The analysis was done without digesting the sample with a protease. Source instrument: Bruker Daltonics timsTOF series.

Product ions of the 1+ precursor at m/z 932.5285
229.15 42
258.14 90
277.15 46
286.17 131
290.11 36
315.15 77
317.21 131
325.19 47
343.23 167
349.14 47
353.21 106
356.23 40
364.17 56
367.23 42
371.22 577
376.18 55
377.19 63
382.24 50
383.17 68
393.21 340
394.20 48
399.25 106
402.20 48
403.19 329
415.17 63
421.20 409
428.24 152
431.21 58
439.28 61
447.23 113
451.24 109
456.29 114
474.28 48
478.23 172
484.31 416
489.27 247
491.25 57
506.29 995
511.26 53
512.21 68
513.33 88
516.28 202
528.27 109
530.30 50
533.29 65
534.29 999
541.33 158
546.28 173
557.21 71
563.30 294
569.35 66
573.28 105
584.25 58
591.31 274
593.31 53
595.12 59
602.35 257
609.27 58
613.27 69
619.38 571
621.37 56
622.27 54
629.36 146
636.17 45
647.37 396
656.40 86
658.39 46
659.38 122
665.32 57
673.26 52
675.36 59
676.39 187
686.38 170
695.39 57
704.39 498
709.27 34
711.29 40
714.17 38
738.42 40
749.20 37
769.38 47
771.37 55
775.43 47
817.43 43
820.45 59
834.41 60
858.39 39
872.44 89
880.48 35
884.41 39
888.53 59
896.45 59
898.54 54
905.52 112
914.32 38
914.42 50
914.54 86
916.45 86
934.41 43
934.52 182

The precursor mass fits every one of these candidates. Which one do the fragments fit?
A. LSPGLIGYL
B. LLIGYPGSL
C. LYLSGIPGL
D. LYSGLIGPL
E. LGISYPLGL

Pick D, LYSGLIGPL. Count of matched b and y ions: 0 for A, 1 for B, 7 for C, 10 for D and 3 for E.

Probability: 0.90
Annotation:
229.15 y2
286.17 y3
399.25 y4
569.35 y6
656.40 y7
277.15 b2
364.17 b3
421.20 b4
534.29 b5
647.37 b6
704.39 b7
403.19 b4-H2O
516.28 b5-H2O
629.36 b6-H2O
686.38 b7-H2O
393.21 a4
506.29 a5
619.38 a6
676.39 a7
914.54 precursor-H2O
258.14 int. SGL
371.22 int. SGLI